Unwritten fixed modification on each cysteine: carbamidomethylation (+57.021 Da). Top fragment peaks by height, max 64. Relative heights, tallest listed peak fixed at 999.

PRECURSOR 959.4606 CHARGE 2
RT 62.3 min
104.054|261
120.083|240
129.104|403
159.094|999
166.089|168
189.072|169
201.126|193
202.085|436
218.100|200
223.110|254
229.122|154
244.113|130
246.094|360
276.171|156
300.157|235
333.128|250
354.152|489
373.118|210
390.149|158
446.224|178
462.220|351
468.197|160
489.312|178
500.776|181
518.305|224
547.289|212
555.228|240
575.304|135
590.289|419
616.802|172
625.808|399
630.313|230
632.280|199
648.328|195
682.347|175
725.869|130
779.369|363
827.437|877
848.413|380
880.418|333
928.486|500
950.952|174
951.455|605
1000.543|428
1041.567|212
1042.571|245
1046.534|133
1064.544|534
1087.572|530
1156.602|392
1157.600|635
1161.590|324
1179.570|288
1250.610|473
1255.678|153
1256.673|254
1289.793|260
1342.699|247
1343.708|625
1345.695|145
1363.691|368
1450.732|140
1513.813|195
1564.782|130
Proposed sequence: KTSETTMTAIDALSNMGF, 0.99
Elemental formula: C80H132N20O30S2 | Calculated mass: 1916.8860 Da | Mass error: +10.8 ppm | Taxon: Carnobacterium maltaromaticum | Observed mass: 1916.907 Da
Assignments: imm(M) at 104.054 | imm(F) at 120.083 | y(1) at 166.089 | int MG at 189.072 | int LS at 201.126 | int SN at 202.085 | int NM-CO at 218.100 | y(2) at 223.110 | int ID at 229.122 | int NM at 246.094 | b(3)-NH3 at 300.157 | int SNM at 333.128 | y(3) at 354.152 | int SNMG at 390.149 | b(4) at 446.224 | y(4) at 468.197 | y(5) at 555.228 | b(11)²⁺ at 590.289 | b(12)-H2O²⁺ at 616.802 | b(12)²⁺ at 625.808 | b(6)-H2O at 630.313 | b(6) at 648.328 | b(13)²⁺ at 682.347 | b(14)²⁺ at 725.869 | b(7) at 779.369 | b(16)²⁺ at 848.413 | b(8) at 880.418 | precursor-NH3²⁺ at 950.952 | b(9) at 951.455 | b(10)-H2O at 1046.534 | b(10) at 1064.544 | b(11) at 1179.570 | b(12) at 1250.610 | b(13)-H2O at 1345.695 | b(13) at 1363.691 | b(14) at 1450.732 | b(15) at 1564.782
Probable second peptide in the scan: FAWGLSVDITPPDLETR/2 at m/z 959.01, with y(2) at 276.171 | b(4) at 462.220 | b(5) at 575.304 | y(7) at 827.437 | y(8) at 928.486 | y(9) at 1041.567 | y(10) at 1156.602 | y(12) at 1342.699

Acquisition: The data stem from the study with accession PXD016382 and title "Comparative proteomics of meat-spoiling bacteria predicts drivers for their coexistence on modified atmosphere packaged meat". Recorded for this sample: material: bacterial cells; medium: meat simulation medium; time: exponential growth phase. The sample was digested using trypsin. Instrument and fragmentation method: Q Exactive HF-X, HCD.